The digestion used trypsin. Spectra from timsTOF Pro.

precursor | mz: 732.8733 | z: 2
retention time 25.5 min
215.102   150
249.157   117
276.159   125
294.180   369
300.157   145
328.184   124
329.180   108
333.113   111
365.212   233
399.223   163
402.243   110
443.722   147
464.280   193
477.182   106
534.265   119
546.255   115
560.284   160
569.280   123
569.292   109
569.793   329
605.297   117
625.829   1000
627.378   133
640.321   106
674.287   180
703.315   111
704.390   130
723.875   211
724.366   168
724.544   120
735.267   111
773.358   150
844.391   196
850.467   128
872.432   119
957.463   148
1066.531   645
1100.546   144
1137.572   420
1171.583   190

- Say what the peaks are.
  294.18 y2 +FK | 365.21 y3 +A | 464.28 y4 +V | 850.47 y7 +KEE | 1066.53 y9 +TD | 1137.57 y10 +A | 569.29 y10(2+) | 625.83 y11(2+) +I | 215.10 b2 +DV | 328.18 b3 +I | 399.22 b4 +A | 872.43 b8 | 1100.55 b10 +EV | 1171.58 b11 +A | 560.28 y10-18(2+) | 723.88 precursor-18(2+) | 724.37 precursor-17(2+) | 300.16 EVA internal

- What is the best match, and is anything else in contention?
  DVIATDKEEVAFK (prob. 99%)

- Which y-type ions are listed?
  y2, y3, y4, y7, y9, y10 and y11.

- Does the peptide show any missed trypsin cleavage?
  1, after K7.

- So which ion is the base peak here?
  The ion y11(2+) accounts for m/z 625.829: the last 11 residues (IATDKEEVAFK), charge 2+.